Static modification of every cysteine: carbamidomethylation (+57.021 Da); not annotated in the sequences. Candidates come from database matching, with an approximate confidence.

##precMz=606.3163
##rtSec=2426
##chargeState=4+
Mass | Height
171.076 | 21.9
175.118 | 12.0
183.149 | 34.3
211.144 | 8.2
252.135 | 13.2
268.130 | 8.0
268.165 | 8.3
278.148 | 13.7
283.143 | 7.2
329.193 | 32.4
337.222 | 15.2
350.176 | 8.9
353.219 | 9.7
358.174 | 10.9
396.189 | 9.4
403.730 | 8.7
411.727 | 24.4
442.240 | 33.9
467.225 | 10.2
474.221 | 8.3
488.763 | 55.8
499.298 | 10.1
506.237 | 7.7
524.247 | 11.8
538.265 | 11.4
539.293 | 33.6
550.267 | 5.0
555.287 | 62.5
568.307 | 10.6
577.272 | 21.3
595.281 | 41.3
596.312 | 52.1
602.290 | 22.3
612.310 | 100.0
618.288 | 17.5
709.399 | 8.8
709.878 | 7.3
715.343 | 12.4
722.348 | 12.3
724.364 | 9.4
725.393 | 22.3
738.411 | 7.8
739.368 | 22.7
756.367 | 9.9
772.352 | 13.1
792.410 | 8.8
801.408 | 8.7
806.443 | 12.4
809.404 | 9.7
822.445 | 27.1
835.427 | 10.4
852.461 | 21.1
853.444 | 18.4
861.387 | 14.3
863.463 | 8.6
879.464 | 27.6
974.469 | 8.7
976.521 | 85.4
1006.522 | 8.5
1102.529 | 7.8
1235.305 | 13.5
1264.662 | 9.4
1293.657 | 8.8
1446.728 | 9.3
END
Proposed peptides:
* GPPGSAGAPGKDGLNGLPGPIGP(+15.99)P(+15.99)GPR [70%]
* something else [30%]
Precursor neutral mass: 2421.236 Da
Ions assigned: y6 (612.310), y10 (976.521), y5 (555.287), y10²⁺ (488.763), b8 (595.281), internal-LP-CO (183.149), y4 (442.240), y3 (329.193), y9 (879.464), y8 (822.445), y8²⁺ (411.727), y7 (725.393), internal-GP(+15.99) (171.076), b8-H2O (577.272), y5²⁺ (278.148), b3 (252.135), y1 (175.118), b7 (524.247), y5-NH3 (538.265), internal-GKDG (358.174), internal-PGKDGL (568.307), b6 (467.225), b5 (396.189), b17 (1446.728), b12-H2O (974.469), internal-GLP (268.165), internal-LP (211.144), internal-P(+15.99)GP (268.130), b7-H2O (506.237)

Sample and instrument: The sample originates from Homo sapiens. Recorded for this sample: material: dermis (de-epithelialized skin); extract: 4 M guanidine hydrochloride (integral ECM fraction). Proteins were subjected to digestion with trypsin. Source instrument: Q Exactive.